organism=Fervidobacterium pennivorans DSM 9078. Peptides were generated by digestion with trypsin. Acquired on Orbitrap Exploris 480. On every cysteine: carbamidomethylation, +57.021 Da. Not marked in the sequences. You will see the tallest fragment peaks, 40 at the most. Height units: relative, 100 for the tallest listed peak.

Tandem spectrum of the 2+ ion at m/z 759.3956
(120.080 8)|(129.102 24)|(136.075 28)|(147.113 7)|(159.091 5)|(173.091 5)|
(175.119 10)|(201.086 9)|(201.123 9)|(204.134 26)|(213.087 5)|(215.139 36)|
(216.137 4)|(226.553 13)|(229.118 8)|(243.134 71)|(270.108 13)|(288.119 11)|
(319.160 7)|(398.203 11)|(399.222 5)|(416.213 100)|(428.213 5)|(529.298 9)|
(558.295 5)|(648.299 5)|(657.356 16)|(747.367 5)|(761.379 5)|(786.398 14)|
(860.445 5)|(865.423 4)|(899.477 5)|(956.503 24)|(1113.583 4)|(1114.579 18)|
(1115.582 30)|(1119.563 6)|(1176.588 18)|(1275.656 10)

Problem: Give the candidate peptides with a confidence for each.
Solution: IEVGYGLEGAIPDGK
Confidence in the match: confident, 99%
Other possibilities: none in contention

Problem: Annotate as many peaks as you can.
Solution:
y1-18 129.102
Imm-Y 136.075
y1 147.113
internal EV-28 201.123
y2 204.134
internal PD 213.087
a2 215.139
internal EV 229.118
b2 243.134
internal PDG 270.108
y3 319.160
y4-18 398.203
b4 399.222
y4 416.213
y5 529.298
y7 657.356
y8 786.398
y9 899.477
y10 956.503
y11 1119.563
y12 1176.588
y13 1275.656

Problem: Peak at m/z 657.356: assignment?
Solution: Peak at m/z 657.356, assigned y7: the last 7 residues (GAIPDGK), charge 1+.